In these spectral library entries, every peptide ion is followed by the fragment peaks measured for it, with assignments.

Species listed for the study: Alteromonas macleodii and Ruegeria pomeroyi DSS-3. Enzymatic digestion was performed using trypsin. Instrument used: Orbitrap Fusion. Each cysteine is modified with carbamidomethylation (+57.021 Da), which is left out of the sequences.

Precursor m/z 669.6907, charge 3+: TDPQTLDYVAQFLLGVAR
-----
peak 974.575 15 = y9
peak 934.409 10 = b8
peak 916.388 11
peak 903.548 12 = y8
peak 806.437 10
peak 775.486 45 = y7
peak 735.377 35
peak 628.413 51 = y6
peak 579.287 61
peak 555.272 23 = PQTLD internal
peak 515.332 32 = y5
peak 508.250 13
peak 402.244 66 = y4
peak 327.167 12 = PQT internal
peak 246.155 100 = y2
peak 242.150 31
peak 228.132 11 = GVA internal
peak 226.119 14 = PQ internal
peak 217.081 10 = b2
peak 215.103 8
peak 211.144 8
peak 201.087 9
peak 200.103 10 = AQ internal
peak 196.777 7
peak 187.108 10
peak 185.128 8
peak 175.119 56 = y1
peak 173.127 7
peak 171.113 10 = VA internal
peak 159.090 7
peak 157.097 7 = GV internal
-----
Probability: 99%

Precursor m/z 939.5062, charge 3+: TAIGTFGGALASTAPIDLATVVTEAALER
-----
peak 1597.877 22 = y15
peak 1579.866 8 = y15-H2O
peak 1544.788 5 = b17
peak 1500.828 3 = y14
peak 1387.742 13 = y13
peak 1369.727 4 = y13-H2O
peak 1272.713 9 = y12
peak 1254.700 3 = y12-H2O
peak 1219.630 10 = b14
peak 1201.618 21 = b14-H2O
peak 1183.609 10
peak 1159.629 33 = y11
peak 1141.619 7 = y11-H2O
peak 1130.584 5 = b13-H2O
peak 1112.568 5
peak 1088.591 60 = y10
peak 1070.562 4
peak 1047.546 5 = b12
peak 1044.563 3
peak 1029.535 6 = b12-H2O
peak 987.544 34 = y9
peak 960.512 11 = b11
peak 942.501 11 = b11-H2O
peak 916.456 3
peak 898.448 3
peak 888.476 100 = y8
peak 871.464 13 = b10-H2O
peak 870.468 4 = y8-H2O
peak 829.425 6
peak 790.933 4 = y15-NH3²⁺
peak 789.408 61 = y7
peak 788.426 3
peak 776.392 13 = b9
peak 770.411 4
peak 769.405 3
peak 758.381 15 = b9-H2O
peak 745.380 3
peak 740.373 3
peak 705.350 3 = b8
peak 692.398 3
peak 688.359 30 = y6
peak 687.344 4 = b8-H2O
peak 675.345 4
peak 664.369 4
peak 657.332 6
peak 656.323 3
peak 630.322 6 = b7-H2O
peak 612.323 3
peak 611.331 6
peak 604.306 4
peak 601.315 9
peak 593.328 19
peak 591.313 4 = b6
peak 586.296 6
peak 585.284 4
peak 573.302 7 = b6-H2O
peak 559.319 33 = y5
peak 557.293 4
peak 556.790 3
peak 555.287 3
peak 528.292 3
peak 510.292 11 = PIDLA internal
peak 488.283 22 = y4
peak 480.761 5
peak 480.246 3
peak 473.207 3
peak 472.251 3
peak 471.258 3 = y4-NH3
peak 460.217 4
peak 444.244 5 = b5
peak 439.255 14 = PIDL internal
peak 426.234 7 = b5-H2O
peak 417.245 17 = y3
peak 411.261 6
peak 408.224 3
peak 401.208 3
peak 400.220 3 = y3-NH3
peak 397.207 10 = APID internal
peak 383.190 7
peak 343.196 5 = b4
peak 331.160 4 = ASTA internal
peak 326.170 94 = PID internal
peak 325.186 3 = b4-H2O
peak 313.151 5
peak 304.161 11 = y2
peak 287.134 4 = y2-NH3
peak 286.176 6 = b3
peak 269.124 3
peak 268.165 6 = b3-H2O
peak 254.149 5
peak 242.113 4
peak 229.117 7 = ID internal
peak 224.102 3
peak 211.143 9 = PI internal
peak 201.123 11 = TV internal
peak 185.128 4 = AI internal
peak 183.149 18 = PI-CO internal
peak 175.119 23 = y1
peak 173.128 4 = TV-CO internal
peak 173.092 13 = b2
-----
Probability: 99%

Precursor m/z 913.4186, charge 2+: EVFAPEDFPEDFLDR
-----
peak 1629.760 3
peak 1598.735 5
peak 1597.702 6 = y13
peak 1451.653 13 = y12 M+1
peak 1450.654 7 = y12
peak 1380.614 100 = y11 M+1
peak 1379.614 99 = y11
peak 1379.279 3
peak 1282.560 11 = y10
peak 1256.620 3
peak 1205.508 3
peak 1161.531 2
peak 1153.514 29 = y9
peak 1126.590 3
peak 1101.577 3
peak 1038.487 42 = y8
peak 1013.512 6
peak 972.459 3
peak 891.422 53 = y7
peak 873.472 5
peak 872.468 2
peak 841.421 5
peak 794.366 2 = y6
peak 786.396 9
peak 690.309 16 = y11²⁺
peak 681.303 2 = y11-H2O²⁺
peak 665.328 10 = y5
peak 656.381 3
peak 630.313 2
peak 550.299 29 = y4
peak 532.242 2
peak 529.278 2
peak 501.281 2
peak 489.200 12 = PEDF internal
peak 461.205 12
peak 447.224 7 = b4
peak 429.212 3 = b4-H2O
peak 419.230 3 = a4
peak 413.166 5 = APED internal
peak 403.230 2 = y3
peak 376.187 33 = b3
peak 358.176 34 = b3-H2O
peak 348.154 2
peak 346.175 6
peak 342.130 38 = PED internal
peak 331.166 2
peak 330.180 7
peak 326.172 2
peak 318.180 2 = VFA internal
peak 299.173 2
peak 290.147 2 = y2
peak 257.128 1
peak 255.134 2
peak 247.144 2 = VF internal
peak 246.090 2
peak 244.131 2
peak 244.109 2
peak 243.133 2
peak 237.124 6
peak 229.118 66 = b2
peak 227.103 17 = PE internal
peak 219.149 2 = VF-CO internal
peak 219.113 6 = FA internal
peak 218.096 2
peak 217.135 1
peak 215.139 2
peak 213.087 1
peak 212.108 1
peak 211.144 1
peak 211.108 12 = b2-H2O
peak 204.135 2
peak 201.123 50 = a2
peak 201.106 3
peak 201.087 3
peak 199.107 11 = PE-CO internal
peak 197.129 2
peak 191.118 6 = FA-CO internal
peak 186.087 2
peak 185.128 1
peak 185.092 2
peak 183.149 8
peak 183.113 12
peak 181.159 1
peak 175.119 32 = y1
peak 171.112 3
peak 170.091 1
peak 169.133 2
peak 169.097 5 = AP internal
peak 159.092 2
peak 158.093 3 = y1-NH3
peak 157.134 2
peak 156.102 2
peak 155.082 2
-----
Probability: 99%